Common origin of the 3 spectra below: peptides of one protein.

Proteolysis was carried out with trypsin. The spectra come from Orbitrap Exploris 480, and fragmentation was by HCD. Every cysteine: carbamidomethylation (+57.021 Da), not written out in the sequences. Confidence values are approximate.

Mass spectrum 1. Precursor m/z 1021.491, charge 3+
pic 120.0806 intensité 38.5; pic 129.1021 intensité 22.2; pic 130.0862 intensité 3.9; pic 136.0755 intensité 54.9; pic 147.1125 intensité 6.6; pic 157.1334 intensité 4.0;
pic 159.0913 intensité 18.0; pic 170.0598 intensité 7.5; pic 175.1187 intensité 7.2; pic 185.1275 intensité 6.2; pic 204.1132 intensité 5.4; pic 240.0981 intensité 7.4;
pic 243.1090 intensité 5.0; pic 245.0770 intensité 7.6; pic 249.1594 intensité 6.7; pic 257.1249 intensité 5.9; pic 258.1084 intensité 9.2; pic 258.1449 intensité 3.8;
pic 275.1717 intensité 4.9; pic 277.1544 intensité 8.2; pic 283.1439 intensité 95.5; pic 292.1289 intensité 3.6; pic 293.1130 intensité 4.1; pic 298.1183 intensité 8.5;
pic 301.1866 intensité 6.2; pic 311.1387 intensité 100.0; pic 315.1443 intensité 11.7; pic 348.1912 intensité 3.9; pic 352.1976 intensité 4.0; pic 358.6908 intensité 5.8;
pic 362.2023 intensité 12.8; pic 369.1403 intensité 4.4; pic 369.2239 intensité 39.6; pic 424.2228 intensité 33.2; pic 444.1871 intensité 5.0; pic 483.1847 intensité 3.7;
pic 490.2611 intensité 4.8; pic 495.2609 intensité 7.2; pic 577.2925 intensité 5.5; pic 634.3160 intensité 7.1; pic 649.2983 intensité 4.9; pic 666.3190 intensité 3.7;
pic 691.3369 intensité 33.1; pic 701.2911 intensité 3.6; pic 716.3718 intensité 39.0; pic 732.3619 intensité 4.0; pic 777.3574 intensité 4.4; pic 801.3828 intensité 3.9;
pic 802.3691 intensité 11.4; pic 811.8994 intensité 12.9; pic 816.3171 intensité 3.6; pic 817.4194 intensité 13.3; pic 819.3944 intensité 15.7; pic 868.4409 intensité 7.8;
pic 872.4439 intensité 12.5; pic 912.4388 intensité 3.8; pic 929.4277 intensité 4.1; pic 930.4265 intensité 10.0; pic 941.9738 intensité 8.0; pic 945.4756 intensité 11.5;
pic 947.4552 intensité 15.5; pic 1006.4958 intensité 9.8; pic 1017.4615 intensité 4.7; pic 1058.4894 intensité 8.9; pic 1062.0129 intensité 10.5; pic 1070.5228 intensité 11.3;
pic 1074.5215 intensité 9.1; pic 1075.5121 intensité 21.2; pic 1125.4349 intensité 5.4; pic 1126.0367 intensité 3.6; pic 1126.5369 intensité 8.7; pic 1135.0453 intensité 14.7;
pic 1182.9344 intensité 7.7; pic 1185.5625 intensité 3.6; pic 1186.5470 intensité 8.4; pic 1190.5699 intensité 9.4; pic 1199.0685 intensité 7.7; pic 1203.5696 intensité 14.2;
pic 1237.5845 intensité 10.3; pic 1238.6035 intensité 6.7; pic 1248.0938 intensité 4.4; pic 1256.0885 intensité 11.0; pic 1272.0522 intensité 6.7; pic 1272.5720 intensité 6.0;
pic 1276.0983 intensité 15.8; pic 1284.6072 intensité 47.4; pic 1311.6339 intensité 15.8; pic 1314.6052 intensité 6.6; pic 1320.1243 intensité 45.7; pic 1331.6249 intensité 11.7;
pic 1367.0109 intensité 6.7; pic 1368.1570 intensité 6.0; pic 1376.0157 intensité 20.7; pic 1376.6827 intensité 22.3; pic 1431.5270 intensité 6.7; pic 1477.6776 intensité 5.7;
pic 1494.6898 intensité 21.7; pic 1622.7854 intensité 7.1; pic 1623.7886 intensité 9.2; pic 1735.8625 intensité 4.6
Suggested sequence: FYLAGNQEQEFLKYQQQQQGGSQSQK
Confidence: almost certain
Matched peaks: 120.0806 (immonium F) | 129.1021 (y1-H2O) | 130.0862 (y1-NH3) | 136.0755 (immonium Y) | 147.1125 (y1) | 157.1334 (int. LA-CO) | 185.1275 (int. LA) | 240.0981 (int. QE-H2O) | 243.1090 (int. NQ) | 249.1594 (int. YL-CO) | 257.1249 (int. QQ) | 258.1084 (int. QE) | 258.1449 (y2-NH3) | 275.1717 (y2) | 277.1544 (int. YL) | 283.1439 (a2) | 292.1289 (int. YQ) | 311.1387 (b2) | 348.1912 (int. YLA) | 362.2023 (y3) | 424.2228 (b3) | 490.2611 (y4) | 495.2609 (b4) | 577.2925 (y5) | 634.3160 (y6) | 649.2983 (b6-NH3) | 666.3190 (b6) | 691.3369 (y7) | 777.3574 (b7-NH3) | 801.3828 (y8-H2O) | 802.3691 (y8-NH3) | 811.8994 (y14^2) | 819.3944 (y8) | 868.4409 (y15^2) | 930.4265 (y9-NH3) | 941.9738 (y16^2) | 947.4552 (y9) | 1006.4958 (y17^2) | 1062.0129 (y18-NH3^2) | 1070.5228 (y18^2) | 1075.5121 (y10) | 1126.0367 (y19-H2O^2) | 1126.5369 (y19-NH3^2) | 1135.0453 (y19^2) | 1185.5625 (y11-H2O) | 1190.5699 (y20-NH3^2) | 1199.0685 (y20^2) | 1203.5696 (y11) | 1256.0885 (y21^2) | 1276.0983 (y22-NH3^2) | 1284.6072 (y22^2) | 1314.6052 (y12-NH3) | 1320.1243 (y23^2) | 1331.6249 (y12) | 1368.1570 (y24-NH3^2) | 1477.6776 (y13-NH3) | 1494.6898 (y13) | 1622.7854 (y14) | 1623.7886 (y14+i) | 1735.8625 (y15)

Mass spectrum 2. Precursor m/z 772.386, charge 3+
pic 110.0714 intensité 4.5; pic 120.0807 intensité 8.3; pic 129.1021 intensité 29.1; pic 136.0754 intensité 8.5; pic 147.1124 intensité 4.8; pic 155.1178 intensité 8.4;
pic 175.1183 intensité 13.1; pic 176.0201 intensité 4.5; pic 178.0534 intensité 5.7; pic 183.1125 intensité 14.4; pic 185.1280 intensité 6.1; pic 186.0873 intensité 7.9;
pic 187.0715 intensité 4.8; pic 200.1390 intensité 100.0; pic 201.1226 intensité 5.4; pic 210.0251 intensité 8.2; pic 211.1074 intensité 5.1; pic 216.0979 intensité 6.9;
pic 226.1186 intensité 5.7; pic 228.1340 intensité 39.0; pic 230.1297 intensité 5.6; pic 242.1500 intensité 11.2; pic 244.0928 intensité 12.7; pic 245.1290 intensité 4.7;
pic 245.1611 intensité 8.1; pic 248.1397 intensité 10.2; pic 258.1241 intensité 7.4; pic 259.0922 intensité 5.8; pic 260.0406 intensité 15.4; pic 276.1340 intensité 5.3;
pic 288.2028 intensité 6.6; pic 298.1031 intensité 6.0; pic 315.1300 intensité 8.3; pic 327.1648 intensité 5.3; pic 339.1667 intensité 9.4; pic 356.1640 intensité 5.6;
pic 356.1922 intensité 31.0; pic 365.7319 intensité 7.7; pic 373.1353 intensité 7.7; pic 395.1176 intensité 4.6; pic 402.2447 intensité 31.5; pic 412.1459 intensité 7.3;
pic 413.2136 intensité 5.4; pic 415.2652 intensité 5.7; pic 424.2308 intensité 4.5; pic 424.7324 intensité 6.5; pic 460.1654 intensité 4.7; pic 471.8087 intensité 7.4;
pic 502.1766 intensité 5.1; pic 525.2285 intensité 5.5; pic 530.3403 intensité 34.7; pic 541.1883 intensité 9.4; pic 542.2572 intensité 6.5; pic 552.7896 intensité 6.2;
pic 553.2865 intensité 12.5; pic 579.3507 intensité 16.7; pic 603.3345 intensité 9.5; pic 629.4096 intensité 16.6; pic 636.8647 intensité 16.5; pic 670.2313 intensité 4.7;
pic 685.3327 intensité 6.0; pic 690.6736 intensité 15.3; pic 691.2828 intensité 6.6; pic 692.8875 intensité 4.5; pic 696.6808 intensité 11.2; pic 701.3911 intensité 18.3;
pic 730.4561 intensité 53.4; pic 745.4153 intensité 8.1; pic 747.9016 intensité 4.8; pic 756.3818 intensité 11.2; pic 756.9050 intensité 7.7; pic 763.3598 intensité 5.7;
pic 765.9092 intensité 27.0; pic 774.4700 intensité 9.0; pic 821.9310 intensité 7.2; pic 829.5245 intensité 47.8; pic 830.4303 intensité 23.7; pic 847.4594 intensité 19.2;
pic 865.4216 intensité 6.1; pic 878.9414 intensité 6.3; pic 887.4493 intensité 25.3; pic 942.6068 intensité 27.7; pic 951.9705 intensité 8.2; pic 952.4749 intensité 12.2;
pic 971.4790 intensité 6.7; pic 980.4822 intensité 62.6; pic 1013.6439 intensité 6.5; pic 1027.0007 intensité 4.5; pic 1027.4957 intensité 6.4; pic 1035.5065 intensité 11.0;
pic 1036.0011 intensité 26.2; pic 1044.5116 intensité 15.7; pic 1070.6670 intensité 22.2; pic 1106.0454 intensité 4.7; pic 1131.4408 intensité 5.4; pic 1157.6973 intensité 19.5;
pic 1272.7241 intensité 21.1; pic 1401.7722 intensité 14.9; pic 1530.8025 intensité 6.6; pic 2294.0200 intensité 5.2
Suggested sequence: NLQGENEEEDSGAIVTVKGGLR
Confidence: almost certain
Matched peaks: 175.1183 (y1) | 183.1125 (int. VT-H2O) | 185.1280 (int. AI) | 186.0873 (int. QG) | 187.0715 (int. GE) | 200.1390 (a2) | 201.1226 (int. VT) | 211.1074 (b2-NH3) | 216.0979 (int. SGA) | 228.1340 (b2) | 242.1500 (int. LQ) | 244.0928 (int. EN) | 259.0922 (int. EE) | 288.2028 (y2) | 315.1300 (int. QGE) | 339.1667 (b3-NH3) | 356.1922 (b3) | 365.7319 (y7^2) | 373.1353 (int. ENE) | 402.2447 (y4) | 413.2136 (b4) | 415.2652 (y8^2) | 471.8087 (y9^2) | 502.1766 (int. ENEE) | 525.2285 (b5-NH3) | 530.3403 (y5) | 542.2572 (b5) | 579.3507 (y12^2) | 629.4096 (y6) | 636.8647 (y13^2) | 696.6808 (y20^3) | 701.3911 (y14^2) | 730.4561 (y7) | 756.9050 (y15-H2O^2) | 765.9092 (y15^2) | 829.5245 (y8) | 830.4303 (y16^2) | 878.9414 (y17-NH3^2) | 887.4493 (y17^2) | 942.6068 (y9) | 951.9705 (y18^2) | 952.4749 (y18^2+i) | 971.4790 (y19-H2O^2) | 980.4822 (y19^2) | 1013.6439 (y10) | 1035.5065 (y20-H2O^2) | 1036.0011 (y20-NH3^2) | 1044.5116 (y20^2) | 1070.6670 (y11) | 1157.6973 (y12) | 1272.7241 (y13) | 1401.7722 (y14) | 1530.8025 (y15)

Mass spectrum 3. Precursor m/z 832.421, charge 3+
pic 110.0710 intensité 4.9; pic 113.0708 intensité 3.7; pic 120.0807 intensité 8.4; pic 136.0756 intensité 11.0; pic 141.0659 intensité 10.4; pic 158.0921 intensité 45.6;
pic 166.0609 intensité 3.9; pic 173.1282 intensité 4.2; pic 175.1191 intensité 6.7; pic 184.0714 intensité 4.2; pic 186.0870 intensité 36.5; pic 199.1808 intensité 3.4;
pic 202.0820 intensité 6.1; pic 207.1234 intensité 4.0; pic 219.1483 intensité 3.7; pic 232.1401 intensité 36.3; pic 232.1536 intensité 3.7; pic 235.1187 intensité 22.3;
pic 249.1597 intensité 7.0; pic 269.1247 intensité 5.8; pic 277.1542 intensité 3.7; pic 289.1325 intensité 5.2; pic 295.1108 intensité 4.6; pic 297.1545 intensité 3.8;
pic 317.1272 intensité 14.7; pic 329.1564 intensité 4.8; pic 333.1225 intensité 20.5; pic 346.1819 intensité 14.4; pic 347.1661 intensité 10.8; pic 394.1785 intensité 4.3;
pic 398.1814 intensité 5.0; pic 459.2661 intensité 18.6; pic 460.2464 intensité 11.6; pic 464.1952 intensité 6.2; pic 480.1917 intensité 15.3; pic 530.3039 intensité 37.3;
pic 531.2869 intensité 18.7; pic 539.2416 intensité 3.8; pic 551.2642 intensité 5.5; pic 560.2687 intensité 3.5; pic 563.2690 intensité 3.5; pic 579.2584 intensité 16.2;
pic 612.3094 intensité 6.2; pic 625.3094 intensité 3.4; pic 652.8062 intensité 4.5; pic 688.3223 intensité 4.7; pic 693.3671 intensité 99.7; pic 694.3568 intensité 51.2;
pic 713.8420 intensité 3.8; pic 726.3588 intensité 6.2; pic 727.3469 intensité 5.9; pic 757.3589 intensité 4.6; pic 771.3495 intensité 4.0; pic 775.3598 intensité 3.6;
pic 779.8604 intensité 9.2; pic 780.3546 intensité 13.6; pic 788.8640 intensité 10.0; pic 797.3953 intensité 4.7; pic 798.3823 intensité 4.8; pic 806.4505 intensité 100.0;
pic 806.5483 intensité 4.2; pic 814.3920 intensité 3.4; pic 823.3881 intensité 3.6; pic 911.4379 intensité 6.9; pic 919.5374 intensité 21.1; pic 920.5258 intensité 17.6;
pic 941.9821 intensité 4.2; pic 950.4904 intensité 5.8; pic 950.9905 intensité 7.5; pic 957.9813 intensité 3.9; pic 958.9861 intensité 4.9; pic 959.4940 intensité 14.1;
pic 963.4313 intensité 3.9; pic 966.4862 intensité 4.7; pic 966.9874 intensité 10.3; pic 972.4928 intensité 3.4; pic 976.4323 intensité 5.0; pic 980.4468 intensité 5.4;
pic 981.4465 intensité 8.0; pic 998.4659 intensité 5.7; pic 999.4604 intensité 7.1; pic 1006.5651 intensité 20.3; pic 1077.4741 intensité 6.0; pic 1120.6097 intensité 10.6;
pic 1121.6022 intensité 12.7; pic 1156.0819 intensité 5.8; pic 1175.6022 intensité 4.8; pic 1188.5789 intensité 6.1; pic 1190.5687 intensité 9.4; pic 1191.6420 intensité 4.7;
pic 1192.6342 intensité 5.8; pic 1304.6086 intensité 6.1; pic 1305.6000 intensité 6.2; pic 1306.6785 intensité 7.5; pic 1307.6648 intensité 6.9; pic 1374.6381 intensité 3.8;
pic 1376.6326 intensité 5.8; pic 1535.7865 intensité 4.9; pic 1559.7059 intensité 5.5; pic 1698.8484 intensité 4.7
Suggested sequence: NAM[Oxidation]FVPHYTLNANSIIYALNGR
Confidence: almost certain
Matched peaks: 110.0710 (immonium H) | 120.0807 (immonium F) | 136.0756 (immonium Y) | 158.0921 (a2) | 175.1191 (y1) | 184.0714 (int. NS-H2O) | 186.0870 (b2) | 202.0820 (int. NS) | 207.1234 (int. PH-CO) | 232.1401 (y2) | 235.1187 (int. PH) | 249.1597 (int. IY-CO) | 269.1247 (b3-CH4SO) | 277.1542 (int. IY) | 295.1108 (int. M[Oxidation]F) | 329.1564 (y3-NH3) | 333.1225 (b3) | 346.1819 (y3) | 394.1785 (int. M[Oxidation]FV) | 398.1814 (b7-H2O^2) | 459.2661 (y4) | 480.1917 (b4) | 530.3039 (y5) | 539.2416 (b9^2) | 551.2642 (a5) | 579.2584 (b5) | 612.3094 (b6-CH4SO) | 652.8062 (b11^2) | 688.3223 (b12^2) | 693.3671 (y6) | 726.3588 (int. PHYTLN) | 779.8604 (b14-H2O^2) | 780.3546 (b14-NH3^2) | 788.8640 (b14^2) | 806.4505 (y7) | 919.5374 (y8) | 950.4904 (y17-NH3^2) | 950.9905 (y17-NH3^2+i) | 976.4323 (b8) | 1006.5651 (y9) | 1077.4741 (b9) | 1120.6097 (y10) | 1190.5687 (b10) | 1191.6420 (y11) | 1304.6086 (b11) | 1559.7059 (b14-NH3)

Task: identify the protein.
Glycinin G2 (GY2, P04405, Glycine max).

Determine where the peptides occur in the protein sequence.
FYLAGNQEQEFLKYQQQQQGGSQSQK (179-204), NLQGENEEEDSGAIVTVKGGLR (239-260), NAMFVPHYTLNANSIIYALNGR (357-378).

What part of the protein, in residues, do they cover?
That is 70 of 485 residues, so 14%.